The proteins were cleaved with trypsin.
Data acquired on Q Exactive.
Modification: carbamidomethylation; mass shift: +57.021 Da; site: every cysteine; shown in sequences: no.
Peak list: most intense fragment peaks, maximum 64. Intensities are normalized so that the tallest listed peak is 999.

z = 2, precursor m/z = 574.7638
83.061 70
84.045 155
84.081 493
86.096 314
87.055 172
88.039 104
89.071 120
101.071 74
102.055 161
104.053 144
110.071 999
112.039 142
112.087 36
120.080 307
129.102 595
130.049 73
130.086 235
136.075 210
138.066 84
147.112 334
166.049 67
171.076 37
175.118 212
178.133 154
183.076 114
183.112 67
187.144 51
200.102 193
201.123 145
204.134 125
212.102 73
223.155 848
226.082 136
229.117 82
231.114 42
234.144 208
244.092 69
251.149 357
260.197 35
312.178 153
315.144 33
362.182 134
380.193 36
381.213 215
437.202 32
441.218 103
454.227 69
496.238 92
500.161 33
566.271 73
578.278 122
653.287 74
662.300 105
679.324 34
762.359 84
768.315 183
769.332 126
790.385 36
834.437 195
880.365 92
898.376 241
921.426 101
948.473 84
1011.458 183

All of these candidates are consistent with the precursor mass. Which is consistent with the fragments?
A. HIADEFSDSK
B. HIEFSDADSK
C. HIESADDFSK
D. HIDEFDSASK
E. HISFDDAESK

Answer: C

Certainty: 99%
Ions assigned: 147.112 y1; 234.144 y2; 381.213 y3; 496.238 y4; 769.332 y7; 898.376 y8; 1011.458 y9; 251.149 b2; 380.193 b3; 653.287 b6; 768.315 b7; 129.102 y1-18; 130.086 y1-17; 880.365 y8-18; 362.182 b3-18; 223.155 a2; 84.045 immonium E-18; 84.081 immonium K-17; 86.096 immonium L/I; 88.039 immonium D; 102.055 immonium E; 110.071 immonium H; 120.080 immonium F